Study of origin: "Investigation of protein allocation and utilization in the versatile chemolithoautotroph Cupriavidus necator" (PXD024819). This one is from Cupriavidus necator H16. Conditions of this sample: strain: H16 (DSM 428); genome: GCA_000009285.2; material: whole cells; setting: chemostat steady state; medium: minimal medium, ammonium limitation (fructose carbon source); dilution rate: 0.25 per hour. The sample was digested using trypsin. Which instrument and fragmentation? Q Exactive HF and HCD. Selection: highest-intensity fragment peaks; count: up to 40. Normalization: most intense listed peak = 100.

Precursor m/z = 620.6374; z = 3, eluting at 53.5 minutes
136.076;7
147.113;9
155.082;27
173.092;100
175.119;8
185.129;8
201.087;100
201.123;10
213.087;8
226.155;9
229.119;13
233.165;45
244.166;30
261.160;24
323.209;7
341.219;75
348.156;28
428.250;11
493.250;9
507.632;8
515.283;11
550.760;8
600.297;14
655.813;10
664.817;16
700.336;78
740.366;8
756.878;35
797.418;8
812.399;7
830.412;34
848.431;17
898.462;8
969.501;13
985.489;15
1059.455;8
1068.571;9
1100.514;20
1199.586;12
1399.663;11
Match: AEFLAEVDHFWSSPPK (99%)
Mods: none; Formula: C88H122N20O25; Precursor mass error: +0.7 ppm; Matched intensity: 86%; Cleavages seen: 13 of 15; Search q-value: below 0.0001; Protein match: Adenine deaminase (H16_A1014, Q0KCW5); Residues: 327-342; Species: Cupriavidus necator; Residues the ladder does not order: A1-E2, F10-W11
Peak labels: {"y1": 147.113, "a2": 173.092, "int. LA": 185.129, "b2": 201.087, "int. EV-CO": 201.123, "y2-H2O": 226.155, "int. EV": 229.119, "int. FL-CO": 233.165, "y2": 244.166, "int. FL": 261.160, "y3-H2O": 323.209, "y3": 341.219, "b3": 348.156, "y4": 428.250, "y8(2+)": 493.250, "y5": 515.283, "y9(2+)": 550.760, "y10(2+)": 600.297, "y11-H2O(2+)": 655.813, "y11(2+)": 664.817, "y12(2+)": 700.336, "y13(2+)": 756.878, "y14(2+)": 830.412, "y7": 848.431, "y8": 985.489, "y9": 1100.514, "y10": 1199.586, "y12": 1399.663}